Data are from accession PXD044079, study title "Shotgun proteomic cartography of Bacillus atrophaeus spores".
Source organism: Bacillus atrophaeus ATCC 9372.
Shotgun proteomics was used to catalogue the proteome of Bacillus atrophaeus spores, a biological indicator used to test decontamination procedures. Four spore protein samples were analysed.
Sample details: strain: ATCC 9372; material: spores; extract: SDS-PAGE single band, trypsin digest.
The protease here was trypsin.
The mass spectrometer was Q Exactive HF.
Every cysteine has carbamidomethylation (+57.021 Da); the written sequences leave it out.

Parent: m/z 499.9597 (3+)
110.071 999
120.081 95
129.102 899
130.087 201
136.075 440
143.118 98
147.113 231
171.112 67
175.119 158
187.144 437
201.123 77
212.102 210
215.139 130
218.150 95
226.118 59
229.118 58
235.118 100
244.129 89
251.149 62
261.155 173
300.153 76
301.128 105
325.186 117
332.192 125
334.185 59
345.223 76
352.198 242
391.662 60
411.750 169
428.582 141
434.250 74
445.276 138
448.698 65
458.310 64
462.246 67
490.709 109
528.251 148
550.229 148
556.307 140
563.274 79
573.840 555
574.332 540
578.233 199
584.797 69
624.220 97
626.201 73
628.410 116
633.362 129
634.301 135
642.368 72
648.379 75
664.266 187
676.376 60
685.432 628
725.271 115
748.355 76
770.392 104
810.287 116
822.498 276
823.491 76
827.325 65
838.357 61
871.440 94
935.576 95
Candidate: TLHPNIHGGLLAVR [0.99]
Modifications: none
Chemical formula: C67H112N22O17
Theoretical neutral mass: 1496.8576 Da
Precursor error: -0.2 ppm
Cleavages seen: 9 of 13
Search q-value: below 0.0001
Order not shown by the fragments: T1-L2, P4-N5, G9-L10, A12-V13
Peak annotations: 110.071 Imm-H; 175.119 y1; 187.144 a2; 215.139 b2; 325.186 internal PNI; 334.185 b3-H2O; 345.223 y3; 352.198 b3; 411.750 y8++; 428.582 y12+++; 458.310 y4; 462.246 internal LHPN; 573.840 y11++; 628.410 y6; 642.368 y12++; 648.379 a6; 676.376 b6; 685.432 y7; 822.498 y8; 935.576 y9